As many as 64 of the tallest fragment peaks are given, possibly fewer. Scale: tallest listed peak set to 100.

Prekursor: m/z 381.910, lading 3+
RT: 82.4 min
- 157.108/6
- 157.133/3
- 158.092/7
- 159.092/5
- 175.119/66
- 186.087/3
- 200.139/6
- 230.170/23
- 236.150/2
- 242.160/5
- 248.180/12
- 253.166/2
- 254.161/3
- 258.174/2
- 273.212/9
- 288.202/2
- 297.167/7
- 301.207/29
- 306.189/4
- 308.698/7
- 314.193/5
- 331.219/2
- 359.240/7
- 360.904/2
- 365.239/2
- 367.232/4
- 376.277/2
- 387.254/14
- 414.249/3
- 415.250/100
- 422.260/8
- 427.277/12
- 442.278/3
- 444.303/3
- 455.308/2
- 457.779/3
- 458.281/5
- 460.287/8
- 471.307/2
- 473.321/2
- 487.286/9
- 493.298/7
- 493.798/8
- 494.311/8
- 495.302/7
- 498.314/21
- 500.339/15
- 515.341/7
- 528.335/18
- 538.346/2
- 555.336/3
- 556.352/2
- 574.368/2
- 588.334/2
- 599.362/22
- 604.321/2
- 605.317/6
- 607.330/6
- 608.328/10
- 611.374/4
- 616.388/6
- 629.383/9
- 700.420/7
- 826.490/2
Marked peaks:
157.108: y1-H2O
158.092: y1-NH3
175.119: y1
230.170: cleaved tag
258.174: y4++
273.212: a1
301.207: b1
308.698: y5++
314.193: y2-NH3
331.219: y2
365.239: y6++
387.254: a2
415.250: b2
422.260: y7++
427.277: y3-NH3
442.278: internal TAIR
444.303: y3
498.314: y4-NH3
500.339: a3
515.341: y4
528.335: b3
599.362: y5-NH3
611.374: b4-H2O
616.388: y5
629.383: b4
700.420: b5
826.490: y7-NH3
Sequence: (tmt)-ANITAIRR
Conf.: 0.99
Modified residues: a TMT 6/10/11-plex tag on the N-terminus; Chemical formula: C46[13C]4H91N16[15N]O13; Intensity explained: 71%; Bonds covered: 7 of 7; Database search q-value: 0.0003; Organism: Homo sapiens; Observed mass: 1142.708 Da; Stretches of unproven order: none

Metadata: The sample was obtained from Homo sapiens. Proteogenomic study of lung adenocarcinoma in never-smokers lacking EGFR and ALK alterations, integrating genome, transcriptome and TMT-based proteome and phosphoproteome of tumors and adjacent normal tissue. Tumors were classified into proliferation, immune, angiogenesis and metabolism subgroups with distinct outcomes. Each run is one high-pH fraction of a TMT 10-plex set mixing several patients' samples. The sample: material: lung tissue; clinical group: never-smoker lung adenocarcinoma without EGFR or ALK alteration; extract: tryptic peptides, high-pH reversed-phase fraction, global proteome; fraction: 10. The digesting enzyme was trypsin. The measurements used Q Exactive as the mass spectrometer and HCD for fragmentation.